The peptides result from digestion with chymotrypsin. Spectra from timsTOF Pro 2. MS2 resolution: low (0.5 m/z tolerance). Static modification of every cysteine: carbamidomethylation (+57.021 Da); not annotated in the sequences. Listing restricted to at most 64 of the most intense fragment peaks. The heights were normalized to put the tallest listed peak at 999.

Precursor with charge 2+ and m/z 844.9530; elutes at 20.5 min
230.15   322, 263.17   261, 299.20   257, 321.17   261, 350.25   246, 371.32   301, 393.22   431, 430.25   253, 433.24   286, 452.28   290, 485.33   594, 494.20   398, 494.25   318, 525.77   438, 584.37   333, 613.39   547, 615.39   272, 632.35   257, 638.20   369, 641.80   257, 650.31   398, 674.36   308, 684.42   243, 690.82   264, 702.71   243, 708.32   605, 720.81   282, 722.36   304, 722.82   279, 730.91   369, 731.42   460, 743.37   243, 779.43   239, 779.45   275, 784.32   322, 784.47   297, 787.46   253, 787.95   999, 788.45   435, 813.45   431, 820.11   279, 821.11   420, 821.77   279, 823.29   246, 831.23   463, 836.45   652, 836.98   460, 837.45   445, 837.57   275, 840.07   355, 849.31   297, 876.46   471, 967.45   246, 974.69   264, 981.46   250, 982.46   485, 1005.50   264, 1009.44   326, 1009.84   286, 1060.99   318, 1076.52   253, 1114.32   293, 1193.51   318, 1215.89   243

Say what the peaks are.
- y3, 393.22
- y5, 650.31
- y7, 876.46
- y8, 1005.50
- y9, 1076.52
- y12 2+, 730.91
- y13 2+, 787.46
- b4, 485.33
- b5, 613.39
- b6, 684.42
- b7, 813.45
- b10 2+, 584.37
- y5-H2O, 632.35

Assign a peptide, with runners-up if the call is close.
DIKKQAEILQESRM - secure